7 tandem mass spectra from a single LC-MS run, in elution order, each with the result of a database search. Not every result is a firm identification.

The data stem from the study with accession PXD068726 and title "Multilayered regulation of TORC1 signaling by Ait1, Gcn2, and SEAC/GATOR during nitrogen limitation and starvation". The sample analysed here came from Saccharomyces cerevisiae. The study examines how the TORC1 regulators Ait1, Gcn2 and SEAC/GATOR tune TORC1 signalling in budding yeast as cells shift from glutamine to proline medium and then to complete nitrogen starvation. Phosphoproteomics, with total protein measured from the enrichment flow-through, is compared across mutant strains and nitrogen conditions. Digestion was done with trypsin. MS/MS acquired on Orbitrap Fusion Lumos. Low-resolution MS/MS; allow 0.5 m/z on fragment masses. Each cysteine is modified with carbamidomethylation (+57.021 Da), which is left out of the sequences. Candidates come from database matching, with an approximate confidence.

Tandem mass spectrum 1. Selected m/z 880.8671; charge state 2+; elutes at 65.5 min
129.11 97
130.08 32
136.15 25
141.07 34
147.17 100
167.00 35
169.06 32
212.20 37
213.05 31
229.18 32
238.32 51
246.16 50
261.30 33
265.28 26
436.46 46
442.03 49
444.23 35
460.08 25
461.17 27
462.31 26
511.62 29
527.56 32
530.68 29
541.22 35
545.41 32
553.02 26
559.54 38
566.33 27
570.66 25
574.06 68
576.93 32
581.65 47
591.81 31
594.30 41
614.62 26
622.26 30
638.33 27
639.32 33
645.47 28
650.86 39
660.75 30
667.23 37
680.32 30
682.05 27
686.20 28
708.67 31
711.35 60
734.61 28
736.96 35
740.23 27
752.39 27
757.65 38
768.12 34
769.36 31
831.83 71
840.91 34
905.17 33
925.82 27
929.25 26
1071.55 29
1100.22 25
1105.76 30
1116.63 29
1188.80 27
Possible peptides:
1. KTLSDS[+79.9663]DEDDDDVVK | 70%
2. KTLS[+79.9663]DSDEDDDDVVK | 25%
The peaks do not settle the modification site.
Protein's organism: Saccharomyces cerevisiae
Peak labels for the first candidate: 129.11 y1-18; 147.17 y1; 212.20 b2-18; 246.16 y2; 460.08 y4; 545.41 b5; 660.75 y12-98^2+; 831.83 parent-98^2+; 1071.55 b9

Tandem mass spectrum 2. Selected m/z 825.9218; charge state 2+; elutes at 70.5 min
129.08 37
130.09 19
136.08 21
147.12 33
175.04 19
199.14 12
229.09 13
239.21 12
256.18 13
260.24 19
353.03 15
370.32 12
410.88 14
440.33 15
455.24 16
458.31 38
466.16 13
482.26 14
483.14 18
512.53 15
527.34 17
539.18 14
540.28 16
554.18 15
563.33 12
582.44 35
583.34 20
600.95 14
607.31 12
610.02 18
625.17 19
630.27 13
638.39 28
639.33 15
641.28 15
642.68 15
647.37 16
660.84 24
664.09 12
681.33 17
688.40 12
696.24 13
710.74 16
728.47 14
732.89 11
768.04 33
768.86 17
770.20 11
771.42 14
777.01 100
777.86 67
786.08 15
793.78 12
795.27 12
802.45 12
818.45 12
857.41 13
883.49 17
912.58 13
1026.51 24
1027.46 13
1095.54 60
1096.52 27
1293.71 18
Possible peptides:
1. VRNIVNNTDS[+79.9663]PTLK | 98%
Formula: C66H116N21O26P | Calculated monoisotopic mass: 1649.8138 Da | Protein's organism: Saccharomyces cerevisiae
Peak labels: 129.08 y1-18; 147.12 y1; 239.21 b2-17; 256.18 b2; 260.24 y2; 370.32 b3; 440.33 y4-18; 455.24 a4; 458.31 y4; 527.34 y5-98; 582.44 b5; 607.31 y5-18; 625.17 y5; 641.28 y11^2+; 647.37 b12-98^2+; 777.01 parent-98^2+; 857.41 y8-98; 883.49 a8; 1026.51 b9; 1027.46 b9 iso1; 1095.54 b10-98; 1096.52 b10-98 iso1; 1293.71 b12-98

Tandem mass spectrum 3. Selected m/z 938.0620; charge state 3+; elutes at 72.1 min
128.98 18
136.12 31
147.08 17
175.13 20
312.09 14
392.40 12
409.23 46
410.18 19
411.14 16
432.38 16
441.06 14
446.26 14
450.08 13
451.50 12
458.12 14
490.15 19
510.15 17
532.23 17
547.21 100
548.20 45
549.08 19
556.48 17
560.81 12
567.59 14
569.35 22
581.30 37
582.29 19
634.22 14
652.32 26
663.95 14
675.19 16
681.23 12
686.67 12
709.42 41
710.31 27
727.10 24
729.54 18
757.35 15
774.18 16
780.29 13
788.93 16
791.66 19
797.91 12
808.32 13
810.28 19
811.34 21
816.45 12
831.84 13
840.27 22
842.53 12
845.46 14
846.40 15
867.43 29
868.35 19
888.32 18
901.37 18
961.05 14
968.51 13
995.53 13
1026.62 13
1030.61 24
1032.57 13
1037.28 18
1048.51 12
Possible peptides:
1. RFQDPSDSDLNDDGDS[+79.9663]TGTGAATPHR | 55%
2. RFQDPSDS[+79.9663]DLNDDGDSTGTGAATPHR | 35%
The peaks do not settle the modification site.
Protein's organism: Saccharomyces cerevisiae
Peak labels for the first candidate: 175.13 y1; 312.09 y2; 409.23 y3; 510.15 y4; 547.21 b4; 548.20 b4 iso1; 581.30 y5; 652.32 y6; 709.42 y7; 810.28 y8; 846.40 b7; 867.43 y9; 868.35 y9 iso1; 968.51 y10; 1048.51 b9

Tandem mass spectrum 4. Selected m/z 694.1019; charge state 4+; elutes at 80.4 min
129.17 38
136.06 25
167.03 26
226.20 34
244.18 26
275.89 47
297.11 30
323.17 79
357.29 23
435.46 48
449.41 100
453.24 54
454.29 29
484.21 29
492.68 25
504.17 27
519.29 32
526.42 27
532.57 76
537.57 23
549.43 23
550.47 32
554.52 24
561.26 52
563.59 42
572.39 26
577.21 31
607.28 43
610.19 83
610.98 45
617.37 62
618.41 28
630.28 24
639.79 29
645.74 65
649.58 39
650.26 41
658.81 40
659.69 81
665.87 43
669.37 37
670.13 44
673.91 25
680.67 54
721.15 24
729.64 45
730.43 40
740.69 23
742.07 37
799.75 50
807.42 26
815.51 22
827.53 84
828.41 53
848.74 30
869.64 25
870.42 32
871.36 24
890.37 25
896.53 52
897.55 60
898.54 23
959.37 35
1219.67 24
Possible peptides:
1. RAPKPPSYPS[+79.9663]PAQPPKS[+79.9663]PLLNNTR | 90%
2. RAPKPPS[+79.9663]YPSPAQPPKS[+79.9663]PLLNNTR | 5%
The peaks do not settle the modification site.
Formula: C117H191N35O39P2 | Calculated monoisotopic mass: 2772.3514 Da | Protein's organism: Saccharomyces cerevisiae
Peak labels for the first candidate: 129.17 a1; 136.06 immonium Y; 275.89 b5^2+; 449.41 b8^2+; 453.24 b4; 504.17 y4; 550.47 b5; 617.37 y5; 618.41 y5 iso1; 630.28 b11^2+ or b6-17; 658.81 y11^2+; 669.37 parent-98^4+; 673.91 y12-98^2+; 680.67 b13-98^2+ or y17^3+; 729.64 b13^2+; 730.43 y6; 742.07 y19^3+ or y20-98^3+; 827.53 y7; 828.41 y7 iso1; 890.37 y15^2+ or b16^2+; 896.53 y8-98; 897.55 b8; 898.54 b8 iso1; 1219.67 y10

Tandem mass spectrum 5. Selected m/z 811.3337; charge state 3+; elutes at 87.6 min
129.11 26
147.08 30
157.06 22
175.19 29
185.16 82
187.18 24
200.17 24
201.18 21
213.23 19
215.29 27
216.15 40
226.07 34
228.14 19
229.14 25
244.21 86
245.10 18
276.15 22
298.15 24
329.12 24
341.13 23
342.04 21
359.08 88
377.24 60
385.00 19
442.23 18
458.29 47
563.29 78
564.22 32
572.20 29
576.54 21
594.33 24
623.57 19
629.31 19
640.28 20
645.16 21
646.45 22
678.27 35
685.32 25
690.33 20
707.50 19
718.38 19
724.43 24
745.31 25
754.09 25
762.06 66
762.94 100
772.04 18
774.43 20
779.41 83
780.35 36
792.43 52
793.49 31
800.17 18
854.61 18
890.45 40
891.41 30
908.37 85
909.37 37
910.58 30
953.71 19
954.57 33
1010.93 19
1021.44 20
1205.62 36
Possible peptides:
1. NEDVNIDSNQS[+79.9663]DIETDGETEK | 85%
2. NEDVNIDS[+79.9663]NQSDIETDGETEK | 15%
The peaks do not settle the modification site.
Formula: C92H147N26O49P | Calculated monoisotopic mass: 2430.9548 Da | Protein's organism: Saccharomyces cerevisiae
Peak labels for the first candidate: 129.11 y1-18; 147.08 y1; 216.15 a2; 226.07 b2-18; 244.21 b2; 276.15 y2; 341.13 b3-18; 359.08 b3; 377.24 y3; 458.29 b4; 563.29 y5; 564.22 y5 iso1; 572.20 b5; 678.27 y6; 685.32 b6; 707.50 y12-18^2+; 724.43 y13-98^2+; 754.09 b13-18^2+; 762.94 b13^2+; 779.41 y7; 780.35 y7 iso1; 800.17 b7; 908.37 y8; 909.37 y8 iso1; 1021.44 y9

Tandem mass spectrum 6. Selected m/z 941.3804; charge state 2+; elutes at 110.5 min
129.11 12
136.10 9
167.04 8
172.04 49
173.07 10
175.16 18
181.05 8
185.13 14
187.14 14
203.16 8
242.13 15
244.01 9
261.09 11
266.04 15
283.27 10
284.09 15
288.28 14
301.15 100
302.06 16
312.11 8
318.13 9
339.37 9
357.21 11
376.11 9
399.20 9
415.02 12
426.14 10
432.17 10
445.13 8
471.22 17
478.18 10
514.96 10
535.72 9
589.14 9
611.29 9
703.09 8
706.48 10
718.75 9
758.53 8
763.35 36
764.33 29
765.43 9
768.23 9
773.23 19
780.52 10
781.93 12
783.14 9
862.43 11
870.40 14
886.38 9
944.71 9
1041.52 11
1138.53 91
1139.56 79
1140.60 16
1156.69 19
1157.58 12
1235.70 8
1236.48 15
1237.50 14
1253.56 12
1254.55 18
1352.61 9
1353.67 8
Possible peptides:
1. NGEMVDPYDYENS[+79.9663]LR | 99%
Formula: C76H113N20O32PS | Calculated monoisotopic mass: 1880.7288 Da | Protein's organism: Saccharomyces cerevisiae
Peak labels: 136.10 immonium Y; 172.04 b2; 175.16 y1; 284.09 b3-17; 288.28 y2; 301.15 b3; 357.21 y3-98; 432.17 b4; 471.22 y4-98; 763.35 y6-98; 1041.52 y8-98; 1138.53 y9-98; 1236.48 y9; 1237.50 y9 iso1; 1253.56 y10-98; 1352.61 y11-98; 1353.67 y11-98 iso1

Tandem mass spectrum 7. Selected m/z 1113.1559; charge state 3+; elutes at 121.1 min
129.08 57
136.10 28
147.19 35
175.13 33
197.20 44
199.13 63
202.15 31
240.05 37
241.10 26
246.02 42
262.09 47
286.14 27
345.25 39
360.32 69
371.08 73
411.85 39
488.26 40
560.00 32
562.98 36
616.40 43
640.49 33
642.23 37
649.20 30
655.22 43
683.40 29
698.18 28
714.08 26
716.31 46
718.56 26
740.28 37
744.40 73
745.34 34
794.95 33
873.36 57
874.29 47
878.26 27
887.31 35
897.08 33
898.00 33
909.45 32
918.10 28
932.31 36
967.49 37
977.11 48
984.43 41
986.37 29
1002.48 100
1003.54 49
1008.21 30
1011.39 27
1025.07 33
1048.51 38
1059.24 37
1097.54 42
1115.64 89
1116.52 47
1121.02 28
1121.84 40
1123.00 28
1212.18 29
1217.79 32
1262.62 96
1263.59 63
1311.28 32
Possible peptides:
1. MNVAYHSTNELS[+79.9663]NDASNFFLEEQQQGQR | 45%
2. MNVAYHSTNELSNDAS[+79.9663]NFFLEEQQQGQR | 20%
3. MNVAYHS[+79.9663]TNELSNDASNFFLEEQQQGQR | 15%
4. MNVAYHST[+79.9663]NELSNDASNFFLEEQQQGQR | 15%
The peaks do not settle the modification site.
Protein's organism: Saccharomyces cerevisiae
Peak labels for the first candidate: 136.10 immonium Y; 175.13 y1; 246.02 b2; 286.14 y2-17; 345.25 b3; 360.32 y3; 488.26 y4; 616.40 y5; 714.08 b12^2+; 716.31 b6; 744.40 y6; 745.34 y6 iso1; 873.36 y7; 1002.48 y8; 1003.54 y8 iso1; 1115.64 y9; 1116.52 y9 iso1; 1217.79 y20^2+; 1262.62 y10; 1263.59 y10 iso1